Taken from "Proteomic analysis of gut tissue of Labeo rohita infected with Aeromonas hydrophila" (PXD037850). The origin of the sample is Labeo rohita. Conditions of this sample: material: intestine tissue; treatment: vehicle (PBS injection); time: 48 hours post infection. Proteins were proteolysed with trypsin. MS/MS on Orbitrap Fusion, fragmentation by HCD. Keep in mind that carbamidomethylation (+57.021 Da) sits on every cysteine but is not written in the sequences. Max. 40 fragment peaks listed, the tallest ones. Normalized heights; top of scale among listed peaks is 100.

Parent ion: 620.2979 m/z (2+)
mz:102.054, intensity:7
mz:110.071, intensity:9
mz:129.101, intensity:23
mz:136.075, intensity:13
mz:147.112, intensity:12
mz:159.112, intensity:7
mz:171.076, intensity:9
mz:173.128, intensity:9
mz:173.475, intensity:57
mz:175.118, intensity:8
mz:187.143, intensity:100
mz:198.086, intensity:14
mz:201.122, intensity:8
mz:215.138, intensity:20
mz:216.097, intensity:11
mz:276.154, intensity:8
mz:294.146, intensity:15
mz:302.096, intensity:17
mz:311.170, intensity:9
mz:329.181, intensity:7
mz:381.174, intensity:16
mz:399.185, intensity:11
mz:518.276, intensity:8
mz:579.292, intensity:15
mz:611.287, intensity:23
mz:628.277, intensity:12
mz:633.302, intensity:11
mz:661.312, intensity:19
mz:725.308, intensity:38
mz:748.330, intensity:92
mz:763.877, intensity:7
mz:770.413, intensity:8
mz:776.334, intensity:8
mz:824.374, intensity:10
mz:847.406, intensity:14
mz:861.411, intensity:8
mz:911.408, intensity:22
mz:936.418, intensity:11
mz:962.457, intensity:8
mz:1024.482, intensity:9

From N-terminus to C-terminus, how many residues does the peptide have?
11 amino acid residues.

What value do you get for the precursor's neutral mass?
The value is 1238.581 Da, the product of (m/z − 1.00728) and 2.

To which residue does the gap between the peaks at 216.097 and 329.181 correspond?
Observed difference: 113.084. Matching residue: leucine or isoleucine (L/I). Residue mass: 113.084.

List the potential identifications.
QSISVSSEQM[Oxidation]K - secure

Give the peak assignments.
{"imm E": 102.054, "y1-H2O+": 129.101, "y1+": 147.112, "b2-H2O+": 198.086, "b2+": 216.097, "y2+": 294.146, "b3-H2O+": 311.170, "b3+": 329.181, "b4-NH3+": 399.185, "precursor-H2O++": 611.287, "y6-CH4SO+": 661.312, "y6+": 725.308, "y7+": 824.374, "y8-CH4SO+": 847.406, "y8+": 911.408, "y9+": 1024.482}

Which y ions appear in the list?
y1, y2, y6, y7, y8 and y9.

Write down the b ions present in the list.
b2 and b3.